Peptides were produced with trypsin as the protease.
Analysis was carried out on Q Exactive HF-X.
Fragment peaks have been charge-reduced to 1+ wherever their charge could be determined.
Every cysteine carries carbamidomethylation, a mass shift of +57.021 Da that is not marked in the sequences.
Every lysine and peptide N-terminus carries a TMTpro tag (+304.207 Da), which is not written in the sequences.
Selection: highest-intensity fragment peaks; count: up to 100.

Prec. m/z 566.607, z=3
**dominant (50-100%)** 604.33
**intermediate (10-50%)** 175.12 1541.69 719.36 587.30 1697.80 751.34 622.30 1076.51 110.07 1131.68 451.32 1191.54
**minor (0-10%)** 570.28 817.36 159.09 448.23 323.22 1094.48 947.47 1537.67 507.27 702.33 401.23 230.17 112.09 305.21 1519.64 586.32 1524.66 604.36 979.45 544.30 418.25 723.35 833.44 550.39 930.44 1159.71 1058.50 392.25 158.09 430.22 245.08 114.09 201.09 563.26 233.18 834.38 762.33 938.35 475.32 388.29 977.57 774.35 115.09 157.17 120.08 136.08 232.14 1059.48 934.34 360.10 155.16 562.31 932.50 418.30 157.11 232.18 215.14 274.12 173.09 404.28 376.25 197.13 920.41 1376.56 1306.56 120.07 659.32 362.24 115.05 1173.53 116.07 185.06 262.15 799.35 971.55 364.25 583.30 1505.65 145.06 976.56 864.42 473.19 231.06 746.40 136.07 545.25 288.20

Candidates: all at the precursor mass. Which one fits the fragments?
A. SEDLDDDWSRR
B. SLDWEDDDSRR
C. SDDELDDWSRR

C fits best. The counts of b and y ions that match are 10 for A, 4 for B and 16 for C.

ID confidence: 0.99
Ions assigned:
- y4, 604.33
- y1, 175.12
- y5, 719.36
- y4-NH3, 587.30
- precursor, 1697.80
- b4, 751.34
- b3, 622.30
- y8, 1076.51
- y9, 1191.54
- y6-NH3, 817.36
- Imm-W, 159.09
- b7, 1094.48
- y7, 947.47
- b2, 507.27
- y5-NH3, 702.33
- y3-NH3, 401.23
- Imm-R-NH3, 112.09
- tag ion, 305.21
- y4-H2O, 586.32
- b6, 979.45
- y3, 418.25
- a4, 723.35
- y7-NH3, 930.44
- y8-H2O, 1058.50
- b1, 392.25
- y1-NH3, 158.09
- internal WSR, 430.22
- internal DE, 245.08
- y6, 834.38
- y8-NH3, 1059.48
- internal DDE, 360.10
- y1-H2O, 157.11
- internal WS, 274.12
- y10, 1306.56
- y9-H2O, 1173.53
- a1, 364.25
- b5, 864.42
- internal DDEL, 473.19
- internal DD, 231.06
- internal DWSR, 545.25